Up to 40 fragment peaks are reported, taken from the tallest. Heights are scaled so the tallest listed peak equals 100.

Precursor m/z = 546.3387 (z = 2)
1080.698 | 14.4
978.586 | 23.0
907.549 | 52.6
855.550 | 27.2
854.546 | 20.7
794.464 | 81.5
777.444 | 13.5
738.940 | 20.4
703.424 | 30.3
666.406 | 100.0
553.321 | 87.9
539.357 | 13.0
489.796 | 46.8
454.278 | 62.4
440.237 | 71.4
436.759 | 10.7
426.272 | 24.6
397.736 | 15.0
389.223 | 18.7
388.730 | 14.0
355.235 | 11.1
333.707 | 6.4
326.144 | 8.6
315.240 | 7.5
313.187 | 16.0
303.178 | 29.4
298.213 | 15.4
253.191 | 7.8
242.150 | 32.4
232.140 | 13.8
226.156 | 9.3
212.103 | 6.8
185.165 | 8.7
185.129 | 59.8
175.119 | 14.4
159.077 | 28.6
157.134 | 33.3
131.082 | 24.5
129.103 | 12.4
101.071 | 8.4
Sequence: IALQLLHAGR
Est. probability: 99%
Formula: C49H86N16O12
Calculated monoisotopic mass: 1090.6611 Da
Precursor mass error: +1.6 ppm
Measured neutral mass: 1090.663 Da
Peaks accounted for:
Q immonium: 101.071
a2: 157.134
y1: 175.119
b2: 185.129
y2: 232.140
int. LQ: 242.150
b3: 298.213
y3: 303.178
int. ALQ: 313.187
y6++: 333.707
int. LQL: 355.235
y7-NH3++: 389.223
y7++: 397.736
b4: 426.272
y4: 440.237
y8++: 454.278
y9++: 489.796
b5: 539.357
y5: 553.321
y6: 666.406
y7-NH3: 777.444
y7: 794.464
y8: 907.549
y9: 978.586

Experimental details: Sample origin: Vibrio cholerae O1 biovar El Tor str. N16961. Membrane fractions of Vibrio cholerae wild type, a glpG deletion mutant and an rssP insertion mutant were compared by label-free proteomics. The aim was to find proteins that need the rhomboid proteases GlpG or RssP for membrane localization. Sample details: strain: N16961; material: membrane fraction; fraction: gel band 10. Proteins were subjected to digestion with trypsin. The instrument used was Orbitrap Fusion Lumos.